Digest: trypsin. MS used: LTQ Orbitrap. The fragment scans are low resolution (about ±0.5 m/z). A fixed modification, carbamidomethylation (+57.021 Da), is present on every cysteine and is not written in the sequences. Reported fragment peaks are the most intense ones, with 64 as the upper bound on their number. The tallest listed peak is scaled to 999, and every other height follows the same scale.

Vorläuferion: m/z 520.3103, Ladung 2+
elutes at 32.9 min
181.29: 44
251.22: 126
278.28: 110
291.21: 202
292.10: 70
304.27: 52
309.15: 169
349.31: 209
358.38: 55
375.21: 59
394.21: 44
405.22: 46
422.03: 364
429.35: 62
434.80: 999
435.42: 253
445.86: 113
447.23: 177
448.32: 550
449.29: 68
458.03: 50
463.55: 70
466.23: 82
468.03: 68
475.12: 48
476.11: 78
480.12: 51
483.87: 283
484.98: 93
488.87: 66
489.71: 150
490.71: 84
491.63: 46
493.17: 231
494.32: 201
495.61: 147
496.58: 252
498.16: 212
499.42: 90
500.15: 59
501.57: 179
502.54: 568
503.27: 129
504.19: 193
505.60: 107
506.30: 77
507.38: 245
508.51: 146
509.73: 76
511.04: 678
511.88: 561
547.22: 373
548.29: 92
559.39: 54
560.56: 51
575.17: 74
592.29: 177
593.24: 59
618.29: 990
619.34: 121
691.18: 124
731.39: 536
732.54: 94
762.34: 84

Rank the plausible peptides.
#1 NGHLAVVAPR(+6.02) - 0.99

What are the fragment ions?
y2 = 278.28 | y3 = 349.31 | y4 = 448.32 | y5 = 547.22 | y6 = 618.29 | y7 = 731.39 | y8++ = 434.80 | b3 = 309.15 | b4 = 422.03 | b5 = 493.17 | b6 = 592.29 | b7 = 691.18 | b8 = 762.34 | b4-NH3 = 405.22 | b5-H2O = 475.12 | b5-NH3 = 476.11 | b6-NH3 = 575.17 | a4 = 394.21 | precursor-H2O++ = 511.04 | y4 13C = 449.29 | y5 13C = 548.29 | b6 13C = 593.24 | y6 13C = 619.34 | y7 13C = 732.54

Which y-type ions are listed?
y2, y3, y4, y5, y6, y7 and y8.